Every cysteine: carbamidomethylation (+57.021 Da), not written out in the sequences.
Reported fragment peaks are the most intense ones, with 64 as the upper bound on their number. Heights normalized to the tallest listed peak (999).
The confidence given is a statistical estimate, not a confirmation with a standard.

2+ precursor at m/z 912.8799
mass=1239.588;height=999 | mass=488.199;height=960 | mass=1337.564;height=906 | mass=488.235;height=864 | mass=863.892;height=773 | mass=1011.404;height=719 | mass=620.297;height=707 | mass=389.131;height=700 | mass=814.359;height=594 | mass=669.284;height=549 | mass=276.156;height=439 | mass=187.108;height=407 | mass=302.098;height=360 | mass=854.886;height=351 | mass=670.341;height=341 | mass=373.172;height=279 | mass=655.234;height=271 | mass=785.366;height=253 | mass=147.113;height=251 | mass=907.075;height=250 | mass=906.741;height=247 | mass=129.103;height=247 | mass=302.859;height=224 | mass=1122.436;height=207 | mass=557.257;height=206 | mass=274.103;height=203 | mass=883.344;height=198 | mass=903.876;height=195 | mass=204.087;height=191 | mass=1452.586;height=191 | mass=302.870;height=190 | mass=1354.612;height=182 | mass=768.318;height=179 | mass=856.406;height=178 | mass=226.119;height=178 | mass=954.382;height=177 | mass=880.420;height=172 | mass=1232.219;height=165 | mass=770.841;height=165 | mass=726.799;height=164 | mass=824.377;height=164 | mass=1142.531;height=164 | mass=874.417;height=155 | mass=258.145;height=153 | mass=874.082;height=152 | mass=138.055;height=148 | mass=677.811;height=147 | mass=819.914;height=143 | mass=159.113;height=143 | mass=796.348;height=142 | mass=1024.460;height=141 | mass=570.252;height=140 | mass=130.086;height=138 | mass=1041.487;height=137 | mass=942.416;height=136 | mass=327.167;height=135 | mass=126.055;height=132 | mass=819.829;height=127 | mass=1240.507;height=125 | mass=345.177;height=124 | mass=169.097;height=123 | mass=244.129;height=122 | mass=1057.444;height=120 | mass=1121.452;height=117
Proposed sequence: VSGEDPTQGADLS(ph)PDEK (confidence 99%)
Calculated monoisotopic mass: 1823.7462 Da; Precursor mass error: -0.5 ppm; Bond coverage: 13 of 16; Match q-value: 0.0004; Measured neutral mass: 1823.745 Da; Termini: one end was not made by the enzyme
Identified fragments: 129.10: y1-H2O, 130.09: y1-NH3, 147.11: y1, 159.11: a2, 169.10: b2-H2O, 187.11: b2, 226.12: b3-H2O, 244.13: b3, 258.15: y2-H2O, 274.10: internal SGE, 276.16: y2, 302.10: internal GED, 327.17: internal PTQ, 345.18: a4, 373.17: b4, 389.13: internal SGED, 488.20: b5, 488.24: y4, 557.26: y5-H3PO4, 570.25: internal PTQGAD, 620.30: y12-H3PO4²⁺, 655.23: y5, 669.28: y12²⁺, 670.34: y6-H3PO4, 677.81: y13-H3PO4²⁺, 726.80: y13²⁺, 768.32: y6, 770.84: y15-H3PO4²⁺, 785.37: y7-H3PO4, 796.35: b8-H2O, 814.36: b8, 819.83: y15²⁺, 856.41: y8-H3PO4, 863.89: parent-H3PO4²⁺, 883.34: y7, 903.88: parent-H2O²⁺, 942.42: b10, 954.38: y8, 1011.40: y9, 1041.49: y10-H3PO4, 1057.44: b11, 1121.45: y10-H2O, 1122.44: y10-NH3, 1142.53: y11-H3PO4, 1239.59: y12-H3PO4, 1240.51: y11, 1337.56: y12, 1354.61: y13-H3PO4, 1452.59: y13

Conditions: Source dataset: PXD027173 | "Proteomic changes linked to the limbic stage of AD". The origin of the sample is Homo sapiens. The sample: material: brain tissue, entorhinal cortex; clinical group: Alzheimer's disease (Braak stage III-IV); extract: Fe(III)-IMAC phosphopeptide enrichment. Digestion of the proteins employed trypsin. Fragmentation by HCD; spectra measured on Q Exactive HF.